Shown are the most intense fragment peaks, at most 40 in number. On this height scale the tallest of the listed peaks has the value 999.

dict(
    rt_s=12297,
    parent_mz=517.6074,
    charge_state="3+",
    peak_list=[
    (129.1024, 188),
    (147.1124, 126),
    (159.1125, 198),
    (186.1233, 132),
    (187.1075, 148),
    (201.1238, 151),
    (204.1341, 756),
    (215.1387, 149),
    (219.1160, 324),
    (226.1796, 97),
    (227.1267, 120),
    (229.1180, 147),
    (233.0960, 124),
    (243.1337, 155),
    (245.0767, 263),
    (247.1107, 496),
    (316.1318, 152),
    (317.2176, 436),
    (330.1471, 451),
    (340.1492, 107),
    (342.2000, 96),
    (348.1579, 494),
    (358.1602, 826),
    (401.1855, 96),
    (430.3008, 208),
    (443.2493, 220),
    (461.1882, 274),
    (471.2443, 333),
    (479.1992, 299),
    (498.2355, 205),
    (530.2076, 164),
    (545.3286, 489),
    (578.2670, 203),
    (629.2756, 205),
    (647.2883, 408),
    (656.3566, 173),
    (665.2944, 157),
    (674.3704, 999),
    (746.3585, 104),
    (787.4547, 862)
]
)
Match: M[+15.9949]VTMVSVLEDLIGK [firm]
PTMs: oxidation on M1
Chemical formula: C67H119N15O22S2
Calculated monoisotopic mass: 1549.8096 Da
Bonds covered: 12 of 13
Protein match: CDK5 regulatory subunit-associated protein 3 (CDK5RAP3, Q96JB5)
Position in protein: 398-411
Taxon: Homo sapiens
Residues whose order the peaks leave open: M1-V2
Fragment matches:
- y1-H2O, 129.1024
- y1, 147.1124
- y3++, 159.1125
- y2-H2O, 186.1233
- y2-NH3, 187.1075
- internal VT, 201.1238
- y2, 204.1341
- internal LE-CO, 215.1387
- a2, 219.1160
- internal DL, 229.1180
- internal TM, 233.0960
- internal LE, 243.1337
- internal ED, 245.0767
- b2, 247.1107
- y3, 317.2176
- b3-H2O, 330.1471
- internal LED-H2O, 340.1492
- internal VLE, 342.2000
- b3, 348.1579
- internal LED, 358.1602
- y4, 430.3008
- b4-H2O, 461.1882
- internal LEDL, 471.2443
- b4, 479.1992
- y5, 545.3286
- b5, 578.2670
- b6-H2O, 647.2883
- y6-H2O, 656.3566
- b6, 665.2944
- y6, 674.3704
- b7-H2O, 746.3585
- y7, 787.4547

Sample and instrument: Biological source: Homo sapiens. Experimental condition: run type: fraction series; strain: HEK293; material: cells; dose: 250 µg peptide; fraction: 03. Proteolysis: trypsin. MS/MS fragmentation: HCD.